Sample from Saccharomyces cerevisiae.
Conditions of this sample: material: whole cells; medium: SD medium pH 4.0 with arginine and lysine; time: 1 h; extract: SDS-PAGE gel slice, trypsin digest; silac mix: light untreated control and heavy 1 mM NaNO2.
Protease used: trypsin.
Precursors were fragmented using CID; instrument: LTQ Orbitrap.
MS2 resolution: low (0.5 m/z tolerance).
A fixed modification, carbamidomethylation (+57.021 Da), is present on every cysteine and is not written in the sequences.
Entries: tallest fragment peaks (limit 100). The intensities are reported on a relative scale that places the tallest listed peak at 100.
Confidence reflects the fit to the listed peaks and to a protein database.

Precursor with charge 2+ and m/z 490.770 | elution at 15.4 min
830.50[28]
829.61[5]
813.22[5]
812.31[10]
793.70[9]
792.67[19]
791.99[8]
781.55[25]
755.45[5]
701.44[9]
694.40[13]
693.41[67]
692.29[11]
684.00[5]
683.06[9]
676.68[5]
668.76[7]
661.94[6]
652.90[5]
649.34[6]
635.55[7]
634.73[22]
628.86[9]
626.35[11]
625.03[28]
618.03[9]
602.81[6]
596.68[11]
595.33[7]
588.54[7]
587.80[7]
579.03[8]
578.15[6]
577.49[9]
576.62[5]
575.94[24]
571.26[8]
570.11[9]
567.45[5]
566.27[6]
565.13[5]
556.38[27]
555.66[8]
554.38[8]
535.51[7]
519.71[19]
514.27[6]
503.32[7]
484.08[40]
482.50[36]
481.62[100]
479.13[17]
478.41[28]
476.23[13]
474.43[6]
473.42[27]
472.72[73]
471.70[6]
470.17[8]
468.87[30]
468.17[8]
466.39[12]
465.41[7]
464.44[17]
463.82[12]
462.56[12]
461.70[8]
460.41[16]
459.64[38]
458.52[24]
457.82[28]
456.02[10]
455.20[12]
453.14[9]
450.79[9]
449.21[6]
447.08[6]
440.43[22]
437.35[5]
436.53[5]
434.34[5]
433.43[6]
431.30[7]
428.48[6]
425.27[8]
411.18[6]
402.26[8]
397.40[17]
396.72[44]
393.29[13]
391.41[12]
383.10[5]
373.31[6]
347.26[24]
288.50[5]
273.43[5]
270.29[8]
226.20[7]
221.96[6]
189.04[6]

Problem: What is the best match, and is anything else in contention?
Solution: TSVHYLEK[Label:2H(4)]
Assignment confidence: 99%

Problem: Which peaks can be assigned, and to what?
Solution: 393.29 y3, 556.38 y4, 693.41 y5, 347.26 y5++, 792.67 y6, 396.72 y6++, 440.43 y7++, 189.04 b2, 425.27 b4, 701.44 b6, 830.50 b7, 270.29 b3-H2O, 481.62 parent-H2O++, 694.40 y5 isotope, 793.70 y6 isotope